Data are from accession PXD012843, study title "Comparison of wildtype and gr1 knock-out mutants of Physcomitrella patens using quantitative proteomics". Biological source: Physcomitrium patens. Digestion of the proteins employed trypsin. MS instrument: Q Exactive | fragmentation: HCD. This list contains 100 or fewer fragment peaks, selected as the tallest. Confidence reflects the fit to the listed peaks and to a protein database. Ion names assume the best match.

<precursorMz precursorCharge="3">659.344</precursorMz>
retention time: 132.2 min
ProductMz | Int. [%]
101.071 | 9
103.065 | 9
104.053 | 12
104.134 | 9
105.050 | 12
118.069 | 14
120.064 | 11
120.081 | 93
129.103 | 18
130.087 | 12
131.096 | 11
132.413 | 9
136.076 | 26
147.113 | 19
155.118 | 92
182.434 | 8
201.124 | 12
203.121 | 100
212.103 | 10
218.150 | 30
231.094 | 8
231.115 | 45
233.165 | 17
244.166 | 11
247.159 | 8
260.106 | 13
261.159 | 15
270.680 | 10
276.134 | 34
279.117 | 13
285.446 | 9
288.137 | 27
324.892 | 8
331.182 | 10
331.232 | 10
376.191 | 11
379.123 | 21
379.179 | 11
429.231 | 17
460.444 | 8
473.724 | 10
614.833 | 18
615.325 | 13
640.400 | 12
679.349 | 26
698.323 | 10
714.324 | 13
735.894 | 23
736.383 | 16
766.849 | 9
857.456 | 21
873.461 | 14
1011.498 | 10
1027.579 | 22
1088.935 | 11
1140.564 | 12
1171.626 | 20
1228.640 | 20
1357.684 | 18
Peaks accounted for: 147.113: y1 +K, 218.150: y2 +A, 331.232: y3 +I, 1027.579: y9, 1171.626: y11 +GS, 1228.640: y12 +G, 614.833: y12^2, 1357.684: y13 +E, 679.349: y13^2, 735.894: y14^2 +L, 873.461: y17^2 +GAF, 231.115: b2 +VM, 288.137: b3 +G, 766.849: b15^2, 129.103: y1-H2O, 130.087: y1-NH3, 201.124: y2-NH3, 203.121: a2, 233.165: internal-FL-CO, 260.106: internal-MGA, 261.159: internal-FL, 276.134: internal-GAF, 104.053: immonium M, 120.081: immonium F
Candidate: VMGAFLEGGSPDENKLIAK
ID confidence: high
Not ruled out: nothing close
Calculated mass: 1975.0085 Da; Intensity explained: 56%; Bond coverage: 11 of 18; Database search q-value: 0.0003; Precursor neutral mass: 1975.010 Da; Order taken from the database: V1-M2, A4-F5, G9-S10, P11-K15